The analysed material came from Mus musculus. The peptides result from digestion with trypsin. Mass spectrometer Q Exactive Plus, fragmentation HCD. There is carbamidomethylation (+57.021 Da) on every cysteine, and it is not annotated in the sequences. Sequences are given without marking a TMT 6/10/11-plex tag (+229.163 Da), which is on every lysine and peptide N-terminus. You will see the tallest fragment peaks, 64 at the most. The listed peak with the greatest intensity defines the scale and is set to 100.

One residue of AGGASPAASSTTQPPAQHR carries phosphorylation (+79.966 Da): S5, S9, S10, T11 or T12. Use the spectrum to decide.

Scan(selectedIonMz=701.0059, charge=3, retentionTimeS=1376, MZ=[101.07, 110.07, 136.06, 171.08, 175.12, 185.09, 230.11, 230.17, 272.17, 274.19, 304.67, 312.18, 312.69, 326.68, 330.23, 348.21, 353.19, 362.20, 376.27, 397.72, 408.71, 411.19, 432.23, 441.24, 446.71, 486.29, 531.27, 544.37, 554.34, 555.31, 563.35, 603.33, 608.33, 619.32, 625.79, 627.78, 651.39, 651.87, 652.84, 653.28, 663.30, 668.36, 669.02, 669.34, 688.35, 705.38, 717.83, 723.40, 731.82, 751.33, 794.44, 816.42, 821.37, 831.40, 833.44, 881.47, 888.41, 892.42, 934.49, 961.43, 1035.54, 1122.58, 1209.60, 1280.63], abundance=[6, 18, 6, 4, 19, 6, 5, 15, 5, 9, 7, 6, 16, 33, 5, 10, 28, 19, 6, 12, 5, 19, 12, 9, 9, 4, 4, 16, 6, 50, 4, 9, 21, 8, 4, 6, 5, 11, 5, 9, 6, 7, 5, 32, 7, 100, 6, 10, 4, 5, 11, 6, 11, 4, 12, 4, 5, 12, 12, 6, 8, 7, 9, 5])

The site turns out to be S5: AGGAS(ph)PAASSTTQPPAQHR. Localization to S5 is in line with b7 at 821.37, b8 at 892.42 and y11 at 1209.60; localization to S9 is not. Supporting ion data: b7 at 821.37, b8 at 892.42 and y11 at 1209.60. Fit: S5, not S10. Supporting ion data: b7 at 821.37, b8 at 892.42 and y11 at 1209.60. Fit: S5, not T11.

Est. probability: 99%
Fragment matches:
y1: 175.12
y2: 312.18
y5: 608.33
y5^2: 304.67
y6: 705.38
y6^2: 353.19
y7: 833.44
y8: 934.49
y9: 1035.54
y11: 1209.60
y12: 1280.63
b4: 486.29
b5: 653.28
b7: 821.37
b8: 892.42
y6-NH3: 688.35
y7-NH3: 816.42
y7-NH3^2: 408.71
b5-H3PO4: 555.31
b7-H3PO4: 723.40
b8-H3PO4: 794.44
b9-H3PO4: 881.47
b9-H2O: 961.43
a2: 330.23
int. TQ: 230.11
int. PPAQH: 531.27
imm Q: 101.07
imm H: 110.07
whole tag: 230.17